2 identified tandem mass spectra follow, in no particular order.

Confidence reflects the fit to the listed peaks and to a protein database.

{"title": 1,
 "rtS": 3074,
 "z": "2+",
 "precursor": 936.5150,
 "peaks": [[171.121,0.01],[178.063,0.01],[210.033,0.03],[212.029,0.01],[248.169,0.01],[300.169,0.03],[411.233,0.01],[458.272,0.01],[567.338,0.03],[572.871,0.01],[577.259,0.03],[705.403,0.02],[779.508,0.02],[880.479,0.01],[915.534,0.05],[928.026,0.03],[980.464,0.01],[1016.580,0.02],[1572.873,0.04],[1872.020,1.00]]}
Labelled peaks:
mz,ion
248.169,y2 +TK
411.233,y3 +Y
567.338,y4 +R
779.508,y6 +LV
705.403,y12 2+
1572.873,y13 +Y
171.121,b2 +LG
300.169,b3 +E
980.464,b9
928.026,precursor-NH3 2+
Possible sequences:
- LGEYGFQNALLVRYTK	high

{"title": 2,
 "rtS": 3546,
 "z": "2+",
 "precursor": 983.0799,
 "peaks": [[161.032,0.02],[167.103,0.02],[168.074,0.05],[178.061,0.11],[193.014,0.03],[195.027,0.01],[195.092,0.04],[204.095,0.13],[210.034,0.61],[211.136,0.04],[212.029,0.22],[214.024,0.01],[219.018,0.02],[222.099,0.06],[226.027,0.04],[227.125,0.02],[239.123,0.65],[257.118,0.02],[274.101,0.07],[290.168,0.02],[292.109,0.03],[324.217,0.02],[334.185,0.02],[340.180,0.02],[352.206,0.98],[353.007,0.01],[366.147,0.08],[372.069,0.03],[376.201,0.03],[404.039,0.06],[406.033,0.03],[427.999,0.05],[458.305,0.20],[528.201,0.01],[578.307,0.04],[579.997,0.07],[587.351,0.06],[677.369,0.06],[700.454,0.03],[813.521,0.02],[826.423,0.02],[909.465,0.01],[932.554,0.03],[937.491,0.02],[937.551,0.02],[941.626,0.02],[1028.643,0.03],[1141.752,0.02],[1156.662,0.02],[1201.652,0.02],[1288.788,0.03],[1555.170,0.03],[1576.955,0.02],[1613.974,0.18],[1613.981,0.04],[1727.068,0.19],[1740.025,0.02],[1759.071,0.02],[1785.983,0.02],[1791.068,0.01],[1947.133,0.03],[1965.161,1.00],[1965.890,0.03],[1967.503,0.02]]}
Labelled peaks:
mz,ion
458.305,y4
587.351,y5 +E
700.454,y6 +L
813.521,y7 +I
941.626,y8 +K
1028.643,y9 +S
1141.752,y10 +L
1288.788,y11 +F
1613.974,y14 +PEV
1727.068,y15 +L
932.554,y16 2+ +H
239.123,b2 +TH
352.206,b3 +L
578.307,b5 +PE
677.369,b6 +V
937.491,b8 +FL
334.185,b3-H2O
324.217,a3
1965.161,precursor
Possible sequences:
- THLPEVFLSKILEPTLK	very high

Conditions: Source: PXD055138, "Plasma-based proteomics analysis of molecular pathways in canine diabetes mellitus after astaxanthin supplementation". In terms of species, the sample is from Canis lupus familiaris. Label-free plasma proteomics examined how diabetes mellitus alters the canine plasma proteome and whether 90 days of daily oral astaxanthin supplementation, given alongside standard treatment, shifts it. Diabetic dogs were sampled before (day 0) and after (day 90) supplementation, and clinically healthy dogs were sampled once as controls. Plasma samples were pooled within each group before analysis. Experimental condition: material: blood plasma (pooled within group); health: diabetes mellitus; time: day 0; method: nano-LC C18, positive mode, Q-TOF compact, label-free. The sample was digested using trypsin.